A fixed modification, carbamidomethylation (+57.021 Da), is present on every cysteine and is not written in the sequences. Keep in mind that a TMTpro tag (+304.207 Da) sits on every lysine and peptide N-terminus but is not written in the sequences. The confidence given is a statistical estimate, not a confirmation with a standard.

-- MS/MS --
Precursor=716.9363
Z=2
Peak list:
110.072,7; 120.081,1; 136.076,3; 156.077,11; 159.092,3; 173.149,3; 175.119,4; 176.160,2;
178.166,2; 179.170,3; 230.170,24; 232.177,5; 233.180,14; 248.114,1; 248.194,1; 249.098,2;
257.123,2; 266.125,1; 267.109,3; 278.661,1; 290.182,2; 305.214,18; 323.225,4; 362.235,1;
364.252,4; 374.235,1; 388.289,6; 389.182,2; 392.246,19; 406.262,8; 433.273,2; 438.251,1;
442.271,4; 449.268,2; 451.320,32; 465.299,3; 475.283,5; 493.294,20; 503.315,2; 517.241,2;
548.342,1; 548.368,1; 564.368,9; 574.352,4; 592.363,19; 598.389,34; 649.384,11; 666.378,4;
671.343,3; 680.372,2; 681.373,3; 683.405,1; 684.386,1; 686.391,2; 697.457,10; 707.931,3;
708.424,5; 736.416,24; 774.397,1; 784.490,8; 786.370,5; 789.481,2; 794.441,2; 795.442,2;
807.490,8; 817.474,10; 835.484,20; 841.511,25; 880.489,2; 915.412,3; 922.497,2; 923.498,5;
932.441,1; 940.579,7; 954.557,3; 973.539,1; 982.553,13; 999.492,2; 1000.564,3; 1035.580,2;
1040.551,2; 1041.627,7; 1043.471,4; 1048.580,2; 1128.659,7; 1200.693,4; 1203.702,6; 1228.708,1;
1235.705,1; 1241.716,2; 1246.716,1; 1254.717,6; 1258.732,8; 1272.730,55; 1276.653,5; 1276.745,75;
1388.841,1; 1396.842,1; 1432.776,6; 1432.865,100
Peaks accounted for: 451.320 is y1, 598.389 is y2, 697.457 is y3, 784.490 is y4, 841.511 is y5, 940.579 is y6, 1041.627 is y7, 392.246 is b1, 493.294 is b2, 592.363 is b3, 649.384 is b4, 736.416 is b5, 835.484 is b6, 982.553 is b7, 475.283 is b2-H2O, 574.352 is b3-H2O, 817.474 is b6-H2O, 364.252 is a1, 465.299 is a2, 564.368 is a3, 807.490 is a6, 954.557 is a7, 707.931 is prec-H2O++, 708.424 is prec-NH3++, 1432.865 is prec, 120.081 is Imm-F, 305.214 is tag ion
What it could be:
1) STVGSVFK | confident
Intensity explained: 53%
Cleavages seen: 7 of 7
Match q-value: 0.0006
Species: Python bivittatus
Order not shown by the fragments: none

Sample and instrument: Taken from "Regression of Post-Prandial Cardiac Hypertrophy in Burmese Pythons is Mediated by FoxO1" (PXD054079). Taxonomy: Python bivittatus. Recorded for this sample: material: heart ventricle tissue; mixed: pooled feeding timepoints (TMT multiplex). The protease here was trypsin. The data come from Q Exactive HF-X. Note that fragments of known charge are reported as if singly charged.